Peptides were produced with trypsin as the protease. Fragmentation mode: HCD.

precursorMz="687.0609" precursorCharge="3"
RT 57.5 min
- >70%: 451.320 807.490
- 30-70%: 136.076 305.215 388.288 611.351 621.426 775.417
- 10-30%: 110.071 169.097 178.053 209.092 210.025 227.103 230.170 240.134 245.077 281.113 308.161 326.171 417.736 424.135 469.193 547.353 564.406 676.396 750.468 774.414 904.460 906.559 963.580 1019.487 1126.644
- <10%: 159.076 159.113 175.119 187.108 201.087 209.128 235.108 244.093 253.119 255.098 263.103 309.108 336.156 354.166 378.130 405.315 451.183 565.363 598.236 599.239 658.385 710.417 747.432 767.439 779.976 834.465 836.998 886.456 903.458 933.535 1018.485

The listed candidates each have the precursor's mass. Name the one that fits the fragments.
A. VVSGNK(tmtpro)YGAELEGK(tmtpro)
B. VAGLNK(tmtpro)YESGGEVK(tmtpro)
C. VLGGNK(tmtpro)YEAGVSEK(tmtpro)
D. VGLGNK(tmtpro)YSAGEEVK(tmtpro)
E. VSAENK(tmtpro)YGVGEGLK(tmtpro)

E, VSAENK(tmtpro)YGVGEGLK(tmtpro). Matched fragment ions of the b and y series: 2 for A, 1 for B, 1 for C, 1 for D and 12 for E.

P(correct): 99%
Assigned peaks:
Y immonium 136.076
a2 159.113
b2-H2O 169.097
b2 187.108
b3-H2O 240.134
internal GEG 244.093
cleaved tag 305.215
y1 451.320
y2 564.406
y3 621.426
internal ENK(tmtpro)-H2O 658.385
internal ENK(tmtpro) 676.396
internal NK(tmtpro)Y 710.417
internal AENK(tmtpro) 747.432
y4 750.468
internal NK(tmtpro)YG 767.439
y9++ 779.976
y5 807.490
y10++ 836.998
y6 906.559
b6 933.535
y7 963.580
y8 1126.644